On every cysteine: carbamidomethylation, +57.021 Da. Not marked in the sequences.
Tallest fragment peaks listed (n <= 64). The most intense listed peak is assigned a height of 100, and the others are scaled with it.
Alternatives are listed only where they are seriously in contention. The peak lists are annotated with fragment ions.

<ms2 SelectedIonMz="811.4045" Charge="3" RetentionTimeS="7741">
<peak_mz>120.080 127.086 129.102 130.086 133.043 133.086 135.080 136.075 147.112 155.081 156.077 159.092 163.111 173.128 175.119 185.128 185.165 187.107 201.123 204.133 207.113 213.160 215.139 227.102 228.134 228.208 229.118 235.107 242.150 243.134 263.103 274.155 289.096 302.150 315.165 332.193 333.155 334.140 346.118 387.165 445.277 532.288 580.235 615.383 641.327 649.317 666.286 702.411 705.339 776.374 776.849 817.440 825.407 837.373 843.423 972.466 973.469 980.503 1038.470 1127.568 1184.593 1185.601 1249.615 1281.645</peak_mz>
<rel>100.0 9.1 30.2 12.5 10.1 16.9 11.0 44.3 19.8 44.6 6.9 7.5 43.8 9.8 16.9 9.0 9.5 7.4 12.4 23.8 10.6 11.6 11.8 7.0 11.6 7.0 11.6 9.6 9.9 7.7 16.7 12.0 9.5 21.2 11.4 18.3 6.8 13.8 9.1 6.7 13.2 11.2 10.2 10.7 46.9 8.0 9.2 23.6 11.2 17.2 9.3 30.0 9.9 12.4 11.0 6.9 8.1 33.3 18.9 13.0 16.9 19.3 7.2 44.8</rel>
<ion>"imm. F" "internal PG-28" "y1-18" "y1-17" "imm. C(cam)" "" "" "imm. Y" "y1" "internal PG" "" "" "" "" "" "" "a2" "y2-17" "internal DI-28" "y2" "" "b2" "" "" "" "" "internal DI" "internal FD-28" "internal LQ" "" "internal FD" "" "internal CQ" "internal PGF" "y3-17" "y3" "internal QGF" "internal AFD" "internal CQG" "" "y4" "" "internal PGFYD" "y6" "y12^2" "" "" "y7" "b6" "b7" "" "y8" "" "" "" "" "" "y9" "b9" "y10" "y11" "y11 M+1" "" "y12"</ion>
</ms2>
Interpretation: VLCQGFAFDIPGFYDSGLLQGK 0.99
Error: +1.4 ppm; Matched intensity: 73%; Bond coverage: 15 of 21; Protein match: Ribosyldihydronicotinamide dehydrogenase [quinone] (NQO2, P16083); Order taken from the database: V1-L2, C3-F6, F8-D9, G17-L18

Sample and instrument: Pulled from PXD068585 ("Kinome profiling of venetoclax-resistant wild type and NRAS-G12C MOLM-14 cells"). The sample derives from Homo sapiens. Conditions of this sample: strain: MOLM-14; material: cells; genotype: NRAS G12C; extract: multiplexed kinase inhibitor bead enrichment. The enzyme used for digestion was trypsin. Instrument: Q Exactive HF, HCD.